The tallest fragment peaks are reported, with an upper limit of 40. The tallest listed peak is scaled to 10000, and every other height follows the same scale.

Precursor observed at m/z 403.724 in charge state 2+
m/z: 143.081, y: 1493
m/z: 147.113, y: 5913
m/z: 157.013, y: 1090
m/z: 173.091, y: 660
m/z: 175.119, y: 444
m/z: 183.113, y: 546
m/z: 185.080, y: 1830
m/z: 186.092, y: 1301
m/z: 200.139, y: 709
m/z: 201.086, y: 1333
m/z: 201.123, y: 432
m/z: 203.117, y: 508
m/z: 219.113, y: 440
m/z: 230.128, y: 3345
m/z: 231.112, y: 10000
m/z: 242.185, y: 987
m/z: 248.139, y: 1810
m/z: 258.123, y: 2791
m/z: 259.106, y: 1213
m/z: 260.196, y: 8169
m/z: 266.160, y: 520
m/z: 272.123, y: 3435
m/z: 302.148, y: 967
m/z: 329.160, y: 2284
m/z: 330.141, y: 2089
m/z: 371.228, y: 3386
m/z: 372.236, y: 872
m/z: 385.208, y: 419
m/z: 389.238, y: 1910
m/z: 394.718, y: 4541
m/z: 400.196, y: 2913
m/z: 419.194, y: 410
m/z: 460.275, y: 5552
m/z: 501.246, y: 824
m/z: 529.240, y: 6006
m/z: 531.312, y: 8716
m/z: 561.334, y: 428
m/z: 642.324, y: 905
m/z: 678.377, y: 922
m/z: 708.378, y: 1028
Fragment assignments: y1 at 147.11, y2 at 260.20, y3 at 389.24, y4 at 460.28, y5 at 531.31, y5(2+) at 266.16, y6 at 678.38, y2-H2O at 242.19, y3-H2O at 371.23, b2-H2O at 258.12, b2-NH3 at 259.11, b3-H2O at 329.16, b3-NH3 at 330.14, b4-H2O at 400.20, b5-H2O at 529.24, b6-H2O at 642.32, a2 at 248.14, parent-H2O(2+) at 394.72, internal AA at 143.08, internal AE-CO at 173.09, internal AE at 201.09, internal FA at 219.11, internal AAE at 272.12, internal AAEL at 385.21, internal FAAE at 419.19
Possible sequences:
  QFAAELK - 0.99
Modified residues: none; Monoisotopic mass: 805.4334 Da; Intensity explained: 74%; Bond coverage: 6 of 6; Neutral mass: 805.433 Da

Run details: Sample conditions: organism: Bdellovibrio bacteriovorus; material: cells; extract: whole cell extract; method: Q Exactive, HCD, 120 min gradient. Digest: trypsin. Ions fragmented via HCD.